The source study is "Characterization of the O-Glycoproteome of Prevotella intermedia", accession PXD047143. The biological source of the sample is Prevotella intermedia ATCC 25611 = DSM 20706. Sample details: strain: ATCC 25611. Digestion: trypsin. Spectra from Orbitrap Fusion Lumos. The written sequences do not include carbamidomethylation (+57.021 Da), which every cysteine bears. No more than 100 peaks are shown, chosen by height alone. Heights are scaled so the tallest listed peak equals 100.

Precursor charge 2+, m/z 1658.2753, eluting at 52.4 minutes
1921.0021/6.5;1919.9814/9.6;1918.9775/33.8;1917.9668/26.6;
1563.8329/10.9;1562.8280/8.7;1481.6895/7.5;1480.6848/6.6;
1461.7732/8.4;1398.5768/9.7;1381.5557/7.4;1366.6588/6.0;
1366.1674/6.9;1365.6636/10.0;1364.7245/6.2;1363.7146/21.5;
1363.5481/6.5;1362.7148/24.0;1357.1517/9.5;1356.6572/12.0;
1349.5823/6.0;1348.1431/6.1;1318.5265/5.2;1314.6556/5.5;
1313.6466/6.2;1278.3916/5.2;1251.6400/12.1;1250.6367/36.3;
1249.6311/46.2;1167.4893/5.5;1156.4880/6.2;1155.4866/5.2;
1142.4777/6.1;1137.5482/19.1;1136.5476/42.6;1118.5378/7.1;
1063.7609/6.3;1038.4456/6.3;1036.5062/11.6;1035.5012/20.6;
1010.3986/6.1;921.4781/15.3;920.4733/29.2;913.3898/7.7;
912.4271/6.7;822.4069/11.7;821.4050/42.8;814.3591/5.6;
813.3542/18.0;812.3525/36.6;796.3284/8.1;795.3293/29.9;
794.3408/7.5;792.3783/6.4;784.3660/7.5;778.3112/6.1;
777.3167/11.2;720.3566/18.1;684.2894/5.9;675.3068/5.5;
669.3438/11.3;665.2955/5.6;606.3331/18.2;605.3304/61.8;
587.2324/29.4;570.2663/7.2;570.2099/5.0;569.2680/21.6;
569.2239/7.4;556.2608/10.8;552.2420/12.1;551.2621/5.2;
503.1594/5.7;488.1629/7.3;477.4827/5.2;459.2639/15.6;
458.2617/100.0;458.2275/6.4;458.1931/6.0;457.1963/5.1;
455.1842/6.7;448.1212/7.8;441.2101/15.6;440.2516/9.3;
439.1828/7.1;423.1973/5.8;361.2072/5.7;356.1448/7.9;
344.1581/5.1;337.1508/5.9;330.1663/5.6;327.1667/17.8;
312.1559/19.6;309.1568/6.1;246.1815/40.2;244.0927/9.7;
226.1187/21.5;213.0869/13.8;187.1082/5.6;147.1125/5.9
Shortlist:
1. VDENEPQTNQGGEPEETVILTDVTDFPDVK	firm
Modified residues: none
Elemental formula: C141H219N35O57
Theoretical neutral mass: 3314.5314 Da
Explained intensity: 76%
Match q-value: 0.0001
Measured neutral mass: 3314.536 Da
Ion assignments:
mz,ion
147.11,y1
246.18,y2
361.21,y3
458.26,y4
605.33,y5
720.36,y6
821.41,y7
920.47,y8
1035.50,y9
1136.55,y10
1249.63,y11
1362.71,y12
1461.77,y13
1562.83,y14
1917.97,y17
458.19,b4
587.23,b5
684.29,b6
913.39,b8
1155.49,b10
1398.58,b13
440.25,y4-18
1118.54,y10-18
1356.66,y25-17^2
569.22,b5-18
570.21,b5-17
1010.40,b9-17
1381.56,b13-17
187.11,a2
213.09,int(PD)
226.12,int(PQ)
244.09,int(EN)
309.16,int(PQT-18)
312.16,int(PDV)
327.17,int(PQT)
330.17,int(ETV)
344.16,int(QTN)
356.14,int(EPE)
441.21,int(PQTN)
457.20,int(PEET)
488.16,int(DENE)
556.26,int(PEETV)
569.27,int(PQTNQ)
669.34,int(PEETVI)
459.26,y4 M+1
570.27,int(PQTNQ) M+1
606.33,y5 M+1
822.41,y7 M+1
921.48,y8 M+1
1036.51,y9 M+1
1137.55,y10 M+1
1156.49,b10 M+1
1250.64,y11 M+1
1251.64,y11 M+2
1357.15,y25-17^2 M+1
1363.71,y12 M+1
1364.72,y12 M+2
1563.83,y14 M+1
1918.98,y17 M+1
1919.98,y17 M+2